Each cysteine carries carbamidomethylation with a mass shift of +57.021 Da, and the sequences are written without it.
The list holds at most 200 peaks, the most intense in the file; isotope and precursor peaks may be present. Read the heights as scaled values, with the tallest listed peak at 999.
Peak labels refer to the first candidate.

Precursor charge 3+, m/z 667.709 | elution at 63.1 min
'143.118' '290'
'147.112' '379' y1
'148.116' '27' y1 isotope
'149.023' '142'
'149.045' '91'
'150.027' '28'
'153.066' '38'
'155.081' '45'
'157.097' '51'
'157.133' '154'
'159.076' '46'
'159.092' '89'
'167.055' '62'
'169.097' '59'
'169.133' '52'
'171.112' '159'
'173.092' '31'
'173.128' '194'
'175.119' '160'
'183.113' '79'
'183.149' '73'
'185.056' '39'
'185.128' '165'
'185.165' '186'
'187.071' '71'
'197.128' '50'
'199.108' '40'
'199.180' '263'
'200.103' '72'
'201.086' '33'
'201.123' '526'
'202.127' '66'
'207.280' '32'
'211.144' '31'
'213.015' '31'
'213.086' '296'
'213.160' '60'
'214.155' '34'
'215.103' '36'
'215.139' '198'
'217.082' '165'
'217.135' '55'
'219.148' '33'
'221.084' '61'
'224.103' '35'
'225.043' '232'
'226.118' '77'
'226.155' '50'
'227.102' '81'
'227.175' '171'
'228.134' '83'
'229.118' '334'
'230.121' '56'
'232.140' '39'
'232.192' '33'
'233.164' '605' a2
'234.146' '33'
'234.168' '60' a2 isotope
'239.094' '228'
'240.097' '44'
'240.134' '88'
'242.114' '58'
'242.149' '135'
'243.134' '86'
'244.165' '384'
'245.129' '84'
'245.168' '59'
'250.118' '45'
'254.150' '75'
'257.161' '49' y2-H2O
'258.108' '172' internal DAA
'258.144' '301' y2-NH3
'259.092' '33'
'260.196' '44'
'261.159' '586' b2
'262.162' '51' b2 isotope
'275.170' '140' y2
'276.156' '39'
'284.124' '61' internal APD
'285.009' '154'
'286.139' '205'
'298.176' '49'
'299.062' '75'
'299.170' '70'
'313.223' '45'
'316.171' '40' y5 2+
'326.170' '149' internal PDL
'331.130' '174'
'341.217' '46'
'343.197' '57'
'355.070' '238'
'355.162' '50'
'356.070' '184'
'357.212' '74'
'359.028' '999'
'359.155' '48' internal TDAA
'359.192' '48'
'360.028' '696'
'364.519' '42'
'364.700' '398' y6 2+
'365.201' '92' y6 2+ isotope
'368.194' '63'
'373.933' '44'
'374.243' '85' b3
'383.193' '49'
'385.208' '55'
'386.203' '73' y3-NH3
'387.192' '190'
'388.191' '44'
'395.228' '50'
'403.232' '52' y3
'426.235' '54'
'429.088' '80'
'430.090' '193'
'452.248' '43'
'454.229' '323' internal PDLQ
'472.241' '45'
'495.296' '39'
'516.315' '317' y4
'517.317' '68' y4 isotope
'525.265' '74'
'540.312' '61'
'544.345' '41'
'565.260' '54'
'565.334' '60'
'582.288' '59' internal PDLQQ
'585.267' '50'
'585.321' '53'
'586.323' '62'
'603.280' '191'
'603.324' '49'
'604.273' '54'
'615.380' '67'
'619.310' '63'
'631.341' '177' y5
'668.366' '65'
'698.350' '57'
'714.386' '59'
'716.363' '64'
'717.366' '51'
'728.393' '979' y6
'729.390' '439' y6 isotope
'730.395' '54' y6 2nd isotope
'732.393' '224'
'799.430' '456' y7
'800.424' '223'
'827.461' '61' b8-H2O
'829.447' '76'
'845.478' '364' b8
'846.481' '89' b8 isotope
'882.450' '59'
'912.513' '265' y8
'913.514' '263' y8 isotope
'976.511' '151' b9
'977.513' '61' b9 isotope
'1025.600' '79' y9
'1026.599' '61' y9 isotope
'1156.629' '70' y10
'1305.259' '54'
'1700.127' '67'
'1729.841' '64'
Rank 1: FIILTDAAMIIAPDLQQK
Conf.: 0.99
Calculated mass: 2000.1016 Da
Explained intensity: 37%
Bonds covered: 12 of 17
Taxon: Coprothermobacter proteolyticus
Measured neutral mass: 2000.105 Da
Stretches of unproven order: F1-I2, L4-A8

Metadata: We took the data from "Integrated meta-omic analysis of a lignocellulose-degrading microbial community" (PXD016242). The sample: organism: SEM1b microbial consortium (Ruminiclostridium thermocellum, Coprothermobacter proteolyticus, Methanothermobacter thermautotrophicus and others); material: cells from culture; medium: spruce cellulose medium; time: 13 h. Protease: trypsin. Run on Q Exactive, fragmented with HCD.